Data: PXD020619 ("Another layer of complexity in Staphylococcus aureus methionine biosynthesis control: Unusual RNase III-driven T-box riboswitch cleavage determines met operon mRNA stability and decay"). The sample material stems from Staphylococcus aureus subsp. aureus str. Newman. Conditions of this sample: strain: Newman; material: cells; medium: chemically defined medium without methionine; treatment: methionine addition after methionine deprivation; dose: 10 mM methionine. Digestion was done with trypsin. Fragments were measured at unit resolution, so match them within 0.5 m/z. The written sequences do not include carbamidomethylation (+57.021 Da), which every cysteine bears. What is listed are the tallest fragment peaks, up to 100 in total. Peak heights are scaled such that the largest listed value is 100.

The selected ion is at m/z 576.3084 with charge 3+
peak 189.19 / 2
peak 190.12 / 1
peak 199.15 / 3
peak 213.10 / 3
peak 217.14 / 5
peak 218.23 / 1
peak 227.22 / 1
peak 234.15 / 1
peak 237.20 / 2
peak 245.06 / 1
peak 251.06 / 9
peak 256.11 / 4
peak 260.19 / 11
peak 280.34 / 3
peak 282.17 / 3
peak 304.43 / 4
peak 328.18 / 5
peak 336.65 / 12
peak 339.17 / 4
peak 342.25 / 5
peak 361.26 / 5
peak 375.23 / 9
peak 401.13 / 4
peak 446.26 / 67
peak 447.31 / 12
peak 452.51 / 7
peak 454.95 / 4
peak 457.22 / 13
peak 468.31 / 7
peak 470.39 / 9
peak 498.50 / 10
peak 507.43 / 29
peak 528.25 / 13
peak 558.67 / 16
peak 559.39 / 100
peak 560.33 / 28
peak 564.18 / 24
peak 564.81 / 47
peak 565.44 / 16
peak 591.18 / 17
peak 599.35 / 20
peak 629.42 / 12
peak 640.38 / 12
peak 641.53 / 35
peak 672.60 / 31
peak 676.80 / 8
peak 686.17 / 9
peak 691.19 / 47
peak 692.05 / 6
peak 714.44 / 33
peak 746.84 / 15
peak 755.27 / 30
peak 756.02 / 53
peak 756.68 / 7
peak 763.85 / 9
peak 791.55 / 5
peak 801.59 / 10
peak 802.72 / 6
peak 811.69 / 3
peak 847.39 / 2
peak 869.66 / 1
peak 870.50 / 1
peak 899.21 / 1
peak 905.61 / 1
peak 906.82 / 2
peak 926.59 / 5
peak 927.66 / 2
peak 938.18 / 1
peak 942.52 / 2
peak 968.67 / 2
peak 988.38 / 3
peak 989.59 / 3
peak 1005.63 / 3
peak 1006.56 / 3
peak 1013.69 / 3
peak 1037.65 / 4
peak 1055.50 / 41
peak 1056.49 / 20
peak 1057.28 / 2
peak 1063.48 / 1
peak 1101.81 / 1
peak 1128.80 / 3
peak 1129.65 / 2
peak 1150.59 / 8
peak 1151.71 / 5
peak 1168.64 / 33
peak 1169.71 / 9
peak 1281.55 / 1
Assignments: y5 559.39, y4 446.26, y10 2+ 564.81, b10 1055.50, b12 2+ 641.53, b7 or y13 2+ 714.44, b11 1168.64, y6 672.60, y9 2+ 507.43, y5 13C 560.33, b6 599.35, b10 13C 1056.49, b10 2+ 528.25, y4 13C 447.31, y11 2+ 629.42, y2 260.19, y7 801.59, y9-H2O 2+ 498.50, y12 2+ 686.17, b11 13C 1169.71, y14 2+ 763.85, b5 470.39, y3 375.23, b13 2+ or y12-H2O 2+ 676.80, b11-H2O 1150.59, y7 13C 802.72, b9 926.59, b11-H2O 13C 1151.71, b9-H2O 2+ 454.95, b4-H2O 339.17, y5 2+ 280.34, y9 1013.69, b3-H2O 282.17, b9 13C 927.66
Top hit: LSVGLEDPDELIADIK 99%
Modified residues: none
Monoisotopic mass: 1725.9036 Da
Precursor mass error: -0.2 ppm
Bond coverage: 11 of 15
Protein: cysteine-S-conjugate beta-lyase (NWMN_0350, A0A0H3K6W7)
Location: 354-369
Taxon: Staphylococcus aureus